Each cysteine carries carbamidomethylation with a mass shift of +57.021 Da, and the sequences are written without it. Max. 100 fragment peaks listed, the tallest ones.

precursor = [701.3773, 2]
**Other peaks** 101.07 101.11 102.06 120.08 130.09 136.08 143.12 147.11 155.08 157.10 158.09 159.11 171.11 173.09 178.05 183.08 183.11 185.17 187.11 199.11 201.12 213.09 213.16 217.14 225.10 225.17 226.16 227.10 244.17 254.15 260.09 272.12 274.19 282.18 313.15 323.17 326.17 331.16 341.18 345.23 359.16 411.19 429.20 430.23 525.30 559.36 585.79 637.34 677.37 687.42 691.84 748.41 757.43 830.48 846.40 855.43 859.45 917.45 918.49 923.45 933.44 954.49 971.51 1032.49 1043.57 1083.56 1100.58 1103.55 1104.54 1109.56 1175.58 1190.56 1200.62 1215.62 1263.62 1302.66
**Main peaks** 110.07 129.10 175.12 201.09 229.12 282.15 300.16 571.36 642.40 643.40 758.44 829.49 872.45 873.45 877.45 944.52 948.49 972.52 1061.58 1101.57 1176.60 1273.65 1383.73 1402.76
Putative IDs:
1) KPDIAEANVAAFR, very strong
Modified residues: none; Cleavages seen: 8 of 12; Protein's organism: Streptomyces rimosus
Peaks accounted for: 101.11 a1, 102.06 immonium E, 120.08 immonium F, 158.09 y1-NH3, 175.12 y1, 226.16 b2, 323.17 b3-H2O, 341.18 b3, 430.23 y8-H2O 2+, 525.30 b5, 637.34 y12 2+, 677.37 y6, 748.41 y7, 859.45 y8-H2O, 877.45 y8, 948.49 y9, 1043.57 y10-H2O, 1061.58 y10, 1176.60 y11, 1273.65 y12

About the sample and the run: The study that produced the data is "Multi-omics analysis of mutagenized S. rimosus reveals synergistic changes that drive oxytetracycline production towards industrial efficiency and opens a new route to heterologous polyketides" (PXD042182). The analysed material came from Streptomyces rimosus subsp. rimosus. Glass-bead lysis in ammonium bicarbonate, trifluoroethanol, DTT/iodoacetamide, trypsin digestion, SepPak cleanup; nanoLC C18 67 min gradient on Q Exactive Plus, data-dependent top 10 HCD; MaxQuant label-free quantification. Sample conditions: material: cells. Digestion: trypsin. Fragment peaks have been charge-reduced to 1+ wherever their charge could be determined.